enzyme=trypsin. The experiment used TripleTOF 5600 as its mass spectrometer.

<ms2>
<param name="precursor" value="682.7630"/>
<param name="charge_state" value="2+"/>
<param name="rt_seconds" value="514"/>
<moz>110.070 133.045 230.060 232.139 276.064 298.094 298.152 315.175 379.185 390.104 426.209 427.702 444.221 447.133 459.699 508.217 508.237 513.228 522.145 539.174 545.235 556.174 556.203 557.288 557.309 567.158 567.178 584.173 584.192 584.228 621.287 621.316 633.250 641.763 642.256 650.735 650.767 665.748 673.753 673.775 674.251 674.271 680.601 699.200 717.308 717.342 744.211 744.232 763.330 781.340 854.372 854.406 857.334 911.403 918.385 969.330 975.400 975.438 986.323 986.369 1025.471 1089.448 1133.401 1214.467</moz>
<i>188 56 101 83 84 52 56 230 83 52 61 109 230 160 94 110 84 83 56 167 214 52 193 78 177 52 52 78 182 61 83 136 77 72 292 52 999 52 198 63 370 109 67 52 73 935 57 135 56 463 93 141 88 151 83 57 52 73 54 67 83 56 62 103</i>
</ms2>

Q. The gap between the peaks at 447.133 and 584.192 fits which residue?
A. The spacing comes out at 137.059. That corresponds to histidine (H), residue mass 137.059.

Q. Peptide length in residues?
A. Number of residues: 11.

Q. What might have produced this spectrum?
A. C(+57.02)DNGHC(+57.02)IEM(+15.99)GR (99%)

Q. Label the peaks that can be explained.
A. 110.070: H immonium, 133.045: a1, 232.139: y2, 276.064: b2, 315.175: y3-CH4SO, 390.104: b3, 427.702: y7-CH4SO++, 444.221: y4-CH4SO, 447.133: b4, 459.699: y7++, 508.217: y4, 513.228: y9-CH4SO++, 545.235: y9++, 567.158: b5-NH3, 584.192: b5, 673.753: parent-H2O++, 674.251: parent-NH3++, 744.211: b6, 763.330: y6-H2O, 781.340: y6, 918.385: y7, 969.330: b8-NH3, 975.400: y8, 1089.448: y9, 1133.401: b9

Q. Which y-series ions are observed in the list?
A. y2, y4, y6, y7, y8 and y9.